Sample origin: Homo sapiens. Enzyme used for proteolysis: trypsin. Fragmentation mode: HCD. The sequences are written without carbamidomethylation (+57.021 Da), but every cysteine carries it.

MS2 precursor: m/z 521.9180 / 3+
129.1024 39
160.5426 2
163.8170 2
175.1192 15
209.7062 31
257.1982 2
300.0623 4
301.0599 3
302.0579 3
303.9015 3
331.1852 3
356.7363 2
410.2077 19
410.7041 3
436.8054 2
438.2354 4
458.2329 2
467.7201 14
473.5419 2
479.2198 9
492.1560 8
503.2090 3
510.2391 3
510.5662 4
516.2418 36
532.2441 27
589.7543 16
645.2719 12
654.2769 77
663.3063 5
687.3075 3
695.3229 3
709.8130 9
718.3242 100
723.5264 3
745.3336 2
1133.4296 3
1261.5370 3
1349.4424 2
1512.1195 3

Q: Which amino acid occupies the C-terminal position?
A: The residue is arginine (R).

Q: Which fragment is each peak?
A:
- 175.1192: y1 +R
- 663.3063: y6
- 410.2077: y7++ +R
- 467.7201: y8++ +D
- 532.2441: y9++ +E
- 589.7543: y10++ +D
- 654.2769: y11++ +E
- 718.3242: y12++ +K
- 479.2198: y12+++
- 257.1982: b2 +KK
- 129.1024: b2++
- 745.3336: b6
- 695.3229: b12++
- 645.2719: y11-H2O++
- 709.8130: y12-NH3++
- 516.2418: p-NH3+++

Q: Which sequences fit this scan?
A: KKEDEDRSNTGER 0.99